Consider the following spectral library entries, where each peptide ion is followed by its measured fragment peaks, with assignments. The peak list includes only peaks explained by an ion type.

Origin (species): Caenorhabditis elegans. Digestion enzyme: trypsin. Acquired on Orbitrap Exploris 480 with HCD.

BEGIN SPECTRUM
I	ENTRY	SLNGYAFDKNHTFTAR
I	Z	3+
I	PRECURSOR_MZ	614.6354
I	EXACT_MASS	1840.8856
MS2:
(136.075, 17%) Y immonium
(173.127, 100%) a2
(175.118, 11%) y1
(201.122, 18%) b2
(487.764, 8%) y8++
(494.269, 9%) y4
(595.312, 10%) y5
(609.802, 11%) y10-H2O++
(618.811, 14%) y10++
(619.313, 16%) y10++ M+1
(654.324, 27%) y11++
(755.852, 8%) y13-NH3++
(764.366, 31%) y13++
(812.878, 12%) y14-NH3++
(813.378, 20%) y14-NH3++ M+1
(821.386, 36%) y14++
(846.412, 10%) y7
END SPECTRUM
Confidence: 0.99

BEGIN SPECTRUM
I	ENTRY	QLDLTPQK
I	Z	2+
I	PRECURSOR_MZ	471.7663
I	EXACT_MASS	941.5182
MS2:
(129.102, 19%) y1-H2O
(130.085, 11%) y1-NH3
(147.112, 21%) y1
(197.127, 64%) internal-LT-H2O
(201.122, 12%) internal-LD-CO
(214.154, 34%) a2
(215.137, 13%) internal-LT
(224.138, 9%) b2-H2O
(225.121, 21%) b2-NH3
(226.117, 33%) internal-PQ
(229.118, 7%) internal-LD
(242.149, 6%) b2
(258.143, 10%) y2-NH3
(275.171, 9%) y2
(339.164, 10%) b3-H2O
(340.148, 14%) b3-NH3
(342.188, 6%) y6-H2O++
(354.212, 5%) y3-H2O
(355.198, 5%) y3-NH3
(372.222, 100%) y3
(452.250, 7%) b4-H2O
(455.261, 7%) y4-H2O
(462.758, 78%) p-H2O++
(553.297, 16%) b5-H2O
(554.282, 14%) b5-NH3
(586.355, 14%) y5
(701.379, 54%) y6
(778.401, 8%) b7-H2O
(814.464, 9%) y7
END SPECTRUM
Confidence: 0.99

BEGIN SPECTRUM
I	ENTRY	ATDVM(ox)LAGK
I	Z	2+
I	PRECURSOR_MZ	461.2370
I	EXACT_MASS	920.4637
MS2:
(129.102, 70%) y1-H2O
(130.085, 31%) y1-NH3
(145.096, 74%) a2
(147.112, 100%) y1
(155.081, 18%) b2-H2O
(173.091, 48%) b2
(187.108, 19%) y2-NH3
(204.133, 23%) y2
(275.170, 25%) y3
(362.137, 17%) internal-DVM(ox)
(388.253, 15%) y4
(535.291, 36%) y5
(634.354, 18%) y6
(685.381, 41%) y7-CH4SO
(749.382, 61%) y7
END SPECTRUM
Confidence: 0.99

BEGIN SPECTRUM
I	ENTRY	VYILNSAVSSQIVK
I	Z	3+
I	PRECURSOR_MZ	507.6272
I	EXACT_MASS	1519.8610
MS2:
(136.075, 44%) Y immonium
(147.112, 23%) y1
(199.179, 12%) internal-IL-CO
(227.174, 14%) internal-IL
(235.143, 18%) a2
(246.182, 14%) y2
(263.138, 21%) b2
(303.126, 19%) internal-SSQ
(376.218, 18%) b3
(416.212, 17%) internal-SSQI
(574.353, 14%) y5
(661.381, 100%) y6
(673.342, 11%) b6-NH3
(690.385, 15%) b6
(760.455, 64%) y7
END SPECTRUM
Confidence: 0.99

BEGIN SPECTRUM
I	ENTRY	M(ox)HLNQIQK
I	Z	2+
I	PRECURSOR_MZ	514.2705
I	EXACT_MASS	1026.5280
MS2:
(129.102, 100%) y1-H2O
(130.086, 32%) y1-NH3
(147.112, 57%) y1
(221.103, 25%) b2-CH4SO
(258.143, 23%) y2-NH3
(285.100, 23%) b2
(630.352, 27%) y5
(640.288, 25%) b5
(743.442, 33%) y6
END SPECTRUM
Confidence: 0.98